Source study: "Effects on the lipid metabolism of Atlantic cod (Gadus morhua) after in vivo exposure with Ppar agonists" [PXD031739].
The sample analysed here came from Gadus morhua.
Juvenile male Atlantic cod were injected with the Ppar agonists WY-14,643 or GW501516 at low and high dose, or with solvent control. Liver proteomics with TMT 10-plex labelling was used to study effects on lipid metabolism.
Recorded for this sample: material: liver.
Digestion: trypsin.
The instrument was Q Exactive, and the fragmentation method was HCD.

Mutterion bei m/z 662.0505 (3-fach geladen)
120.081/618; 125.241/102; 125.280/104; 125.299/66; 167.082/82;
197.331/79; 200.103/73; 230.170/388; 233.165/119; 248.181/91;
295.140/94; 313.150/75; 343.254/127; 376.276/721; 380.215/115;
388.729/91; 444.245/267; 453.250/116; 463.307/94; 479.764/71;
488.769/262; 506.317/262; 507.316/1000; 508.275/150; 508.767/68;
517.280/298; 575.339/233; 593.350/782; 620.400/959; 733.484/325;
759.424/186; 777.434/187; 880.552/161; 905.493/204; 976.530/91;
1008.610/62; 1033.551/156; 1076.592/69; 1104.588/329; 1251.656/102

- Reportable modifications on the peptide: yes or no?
  Yes. To be listed: a TMT 6/10/11-plex tag on the N-terminus and a TMT 6/10/11-plex tag on K14.

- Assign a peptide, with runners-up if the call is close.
  - [+229.1629]-LYSPSQAGAFILMK[+229.1629] (99%)

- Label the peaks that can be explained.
  Imm-F 120.08, QA internal 200.10, intact tag 230.17, PSQ-H2O internal 295.14, PSQ internal 313.15, b1 343.25, y1 376.28, b2 506.32, y2 507.32, b3-H2O 575.34, b3 593.35, y3 620.40, y4 733.48, b5-H2O 759.42, b5 777.43, y5 880.55, b6 905.49, b7 976.53, y7 1008.61, b8 1033.55, a9 1076.59, b9 1104.59, b10 1251.66

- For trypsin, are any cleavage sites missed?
  Zero missed sites.

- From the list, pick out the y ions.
  y1, y2, y3, y4, y5 and y7.

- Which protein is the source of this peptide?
  Stress-70 protein, mitochondrial (hspa9, A0A8C4ZI89), residues 160 to 173.